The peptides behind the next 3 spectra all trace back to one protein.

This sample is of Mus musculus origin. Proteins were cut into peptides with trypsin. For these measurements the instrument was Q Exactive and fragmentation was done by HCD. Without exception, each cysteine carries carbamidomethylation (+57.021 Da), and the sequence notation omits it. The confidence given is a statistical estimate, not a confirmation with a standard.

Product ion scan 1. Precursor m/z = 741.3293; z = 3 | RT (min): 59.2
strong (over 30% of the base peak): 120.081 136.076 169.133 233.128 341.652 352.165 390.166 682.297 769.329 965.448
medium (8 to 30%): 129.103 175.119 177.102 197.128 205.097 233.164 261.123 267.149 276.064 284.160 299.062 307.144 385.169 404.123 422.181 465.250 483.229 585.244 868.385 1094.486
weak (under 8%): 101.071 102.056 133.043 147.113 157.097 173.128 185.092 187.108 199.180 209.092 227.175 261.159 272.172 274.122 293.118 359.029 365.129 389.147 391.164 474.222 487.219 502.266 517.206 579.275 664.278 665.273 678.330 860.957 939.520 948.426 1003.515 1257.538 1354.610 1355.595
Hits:
- GFFICDQPYEPVSPYSCR: 99%
Peaks accounted for:
  175.119 y1
  422.181 y3
  585.244 y4
  682.297 y5
  341.652 y5(2+)
  769.329 y6
  385.169 y6(2+)
  965.448 y8
  483.229 y8(2+)
  1094.486 y9
  1354.610 y11
  205.097 b2
  352.165 b3
  465.250 b4
  665.273 y5-17
  948.426 y8-17
  474.222 y8-18(2+)
  177.102 a2
  157.097 int SP-28
  169.133 int PV-28
  185.092 int SP
  187.108 int VS
  197.128 int PV
  233.128 int PY-28
  233.164 int FI-28
  261.123 int PY
  261.159 int FI
  274.122 int IC
  276.064 int CD
  284.160 int PVS
  389.147 int ICD
  390.166 int PYE
  404.123 int CDQ
  487.219 int PYEP
  517.206 int ICDQ
  101.071 Imm-Q
  102.056 Imm-E
  120.081 Imm-F
  133.043 Imm-C(cam)
  136.076 Imm-Y

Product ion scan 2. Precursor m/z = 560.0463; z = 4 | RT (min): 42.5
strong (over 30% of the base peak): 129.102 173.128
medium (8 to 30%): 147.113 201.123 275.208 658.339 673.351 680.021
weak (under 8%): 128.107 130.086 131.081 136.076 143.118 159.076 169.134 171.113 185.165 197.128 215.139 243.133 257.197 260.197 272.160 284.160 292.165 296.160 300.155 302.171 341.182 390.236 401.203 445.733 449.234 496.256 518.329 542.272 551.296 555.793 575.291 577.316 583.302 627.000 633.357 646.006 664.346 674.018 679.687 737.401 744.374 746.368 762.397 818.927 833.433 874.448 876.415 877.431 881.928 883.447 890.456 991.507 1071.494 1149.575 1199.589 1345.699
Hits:
- SLTGIEYKPVSATGAEDKDKK: 99%
Peaks accounted for:
  147.113 y1
  275.208 y2
  390.236 y3
  518.329 y4
  633.357 y5
  762.397 y6
  833.433 y7
  890.456 y8
  445.733 y8(2+)
  991.507 y9
  496.256 y9(2+)
  1149.575 y11
  575.291 y11(2+)
  1345.699 y13
  673.351 y13(2+)
  449.234 y13(3+)
  737.401 y14(2+)
  818.927 y15(2+)
  883.447 y16(2+)
  627.000 y17(3+)
  646.006 y18(3+)
  679.687 y19(3+)
  201.123 b2
  302.171 b3
  129.102 y1-18
  130.086 y1-17
  257.197 y2-18
  664.346 y13-18(2+)
  874.448 y16-18(2+)
  284.160 b3-18
  341.182 b4-18
  746.368 b7-18
  173.128 a2
  555.793 precursor-17(4+)
  131.081 int TG-28
  143.118 int GI-28
  159.076 int TG
  169.134 int PV-28
  171.113 int GI
  197.128 int PV
  215.139 int LT
  243.133 int IE
  272.160 int LTG
  292.165 int YK
  300.155 int GIE
  401.203 int TGIE
  136.076 Imm-Y
  680.021 y19(3+) M+1

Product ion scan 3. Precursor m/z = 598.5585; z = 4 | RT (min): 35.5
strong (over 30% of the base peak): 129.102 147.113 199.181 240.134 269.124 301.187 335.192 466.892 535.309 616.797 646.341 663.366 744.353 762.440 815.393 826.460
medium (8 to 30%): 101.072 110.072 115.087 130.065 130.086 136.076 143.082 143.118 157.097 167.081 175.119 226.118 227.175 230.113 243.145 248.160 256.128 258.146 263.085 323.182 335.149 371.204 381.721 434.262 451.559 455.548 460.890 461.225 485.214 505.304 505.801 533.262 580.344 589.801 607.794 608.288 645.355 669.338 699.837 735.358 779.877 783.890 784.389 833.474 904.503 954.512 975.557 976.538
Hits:
- EKTGQEYKPGNPSAAAVQTVSTK: 99%
Peaks accounted for:
  147.113 y1
  248.160 y2
  335.192 y3
  434.262 y4
  535.309 y5
  663.366 y6
  762.440 y7
  381.721 y7(2+)
  833.474 y8
  904.503 y9
  975.557 y10
  258.146 b2
  616.797 b11(2+)
  744.353 b14(2+)
  779.877 b15(2+)
  815.393 b16(2+)
  129.102 y1-18
  130.086 y1-17
  645.355 y6-18
  646.341 y6-17
  323.182 y6-18(2+)
  240.134 b2-18
  607.794 b11-18(2+)
  608.288 b11-17(2+)
  699.837 b13-18(2+)
  735.358 b14-18(2+)
  115.087 int AA-28
  143.082 int AA
  230.113 int QT
  256.128 int PSA
  269.124 int PGN
  101.072 Imm-Q
  136.076 Imm-Y

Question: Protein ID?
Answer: Bifunctional glutamate/proline--tRNA ligase (Eprs1, Q8CGC7).